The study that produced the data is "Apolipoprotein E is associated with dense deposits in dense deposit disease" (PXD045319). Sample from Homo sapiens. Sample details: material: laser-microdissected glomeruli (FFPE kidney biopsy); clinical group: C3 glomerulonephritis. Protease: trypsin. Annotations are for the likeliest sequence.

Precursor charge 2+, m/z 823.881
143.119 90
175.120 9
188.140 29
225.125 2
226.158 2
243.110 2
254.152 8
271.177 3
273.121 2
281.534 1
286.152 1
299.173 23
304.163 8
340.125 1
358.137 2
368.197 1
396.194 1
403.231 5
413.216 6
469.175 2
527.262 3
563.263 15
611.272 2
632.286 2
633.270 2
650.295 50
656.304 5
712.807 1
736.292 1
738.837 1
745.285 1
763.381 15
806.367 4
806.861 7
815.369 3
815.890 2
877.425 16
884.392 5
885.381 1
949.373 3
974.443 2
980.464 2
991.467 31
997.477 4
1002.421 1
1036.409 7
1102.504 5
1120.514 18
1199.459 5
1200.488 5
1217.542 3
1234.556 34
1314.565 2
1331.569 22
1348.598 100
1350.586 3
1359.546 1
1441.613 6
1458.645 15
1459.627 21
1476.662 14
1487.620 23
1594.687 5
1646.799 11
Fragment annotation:
y1 +R 175.120
y2 +E 304.163
y3 +V 403.231
y4 +C(cam) 563.263
y5 +S 650.295
y6 +I 763.381
y7 +N 877.425
y8 +N 991.467
y9 +E 1120.514
y10 +N 1234.556
y11 +N 1348.598
y12 +Q 1476.662
y12++ 738.837
b2 +(cam)-LQ 299.173
b3 +N 413.216
b4 +N 527.262
b5 +E 656.304
b7 +NN 884.392
b8 +I 997.477
y2-H2O 286.152
y5-H2O 632.286
y5-NH3 633.270
y8-NH3 974.443
y9-H2O 1102.504
y11-NH3 1331.569
y12-H2O 1458.645
y12-NH3 1459.627
b3-NH3 396.194
a1 143.119
a2 271.177
p-NH3++ 815.369
internal QN 243.110
internal NNE-H2O 340.125
internal NNE 358.137
Rank 1: (cam)-LQNNENNISC(cam)VER
Match confidence: very likely
Elemental formula: C64H107N23O26S; Calculated mass: 1645.7478 Da; Intensity explained: 79%; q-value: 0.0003; Order not shown by the fragments: none